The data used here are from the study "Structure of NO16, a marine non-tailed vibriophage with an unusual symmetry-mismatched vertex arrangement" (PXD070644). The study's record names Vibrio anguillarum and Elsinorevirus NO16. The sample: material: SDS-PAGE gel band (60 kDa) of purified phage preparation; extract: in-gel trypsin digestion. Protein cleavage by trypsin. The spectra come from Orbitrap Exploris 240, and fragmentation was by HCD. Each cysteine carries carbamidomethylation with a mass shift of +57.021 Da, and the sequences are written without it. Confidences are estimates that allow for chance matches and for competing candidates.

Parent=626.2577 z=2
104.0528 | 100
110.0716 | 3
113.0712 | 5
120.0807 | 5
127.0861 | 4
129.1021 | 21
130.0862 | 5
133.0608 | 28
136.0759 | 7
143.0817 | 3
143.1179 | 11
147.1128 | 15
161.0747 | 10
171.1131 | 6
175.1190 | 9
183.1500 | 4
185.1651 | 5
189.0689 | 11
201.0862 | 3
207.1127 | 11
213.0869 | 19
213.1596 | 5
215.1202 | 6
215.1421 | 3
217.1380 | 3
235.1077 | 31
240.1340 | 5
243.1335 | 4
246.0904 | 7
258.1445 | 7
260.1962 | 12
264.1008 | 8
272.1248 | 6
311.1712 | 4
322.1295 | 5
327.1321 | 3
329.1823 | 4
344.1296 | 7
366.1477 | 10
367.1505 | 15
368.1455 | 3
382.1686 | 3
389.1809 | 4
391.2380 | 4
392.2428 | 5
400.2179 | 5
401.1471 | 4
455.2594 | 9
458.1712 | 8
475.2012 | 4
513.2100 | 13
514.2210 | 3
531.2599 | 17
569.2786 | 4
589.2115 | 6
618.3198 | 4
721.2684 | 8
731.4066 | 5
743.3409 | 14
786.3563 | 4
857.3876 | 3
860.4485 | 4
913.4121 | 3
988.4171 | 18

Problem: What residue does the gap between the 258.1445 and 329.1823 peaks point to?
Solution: Measured gap 71.0378 versus residue mass 71.0371: a match to alanine (A).

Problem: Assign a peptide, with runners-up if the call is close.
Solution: KEAAMPDMGGMGG, probable

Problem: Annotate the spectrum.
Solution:
133.0608	y(2)
264.1008	y(3)
721.2684	y(8)
258.1445	b(2)
329.1823	b(3)
400.2179	b(4)
531.2599	b(5)
743.3409	b(7)
988.4171	b(10)
246.0904	y(3)-H2O
240.1340	b(2)-H2O
311.1712	b(3)-H2O
272.1248	internal EAA
344.1296	internal MPD
401.1471	internal PDMG
458.1712	internal PDMGG
589.2115	internal PDMGGM
104.0528	immonium M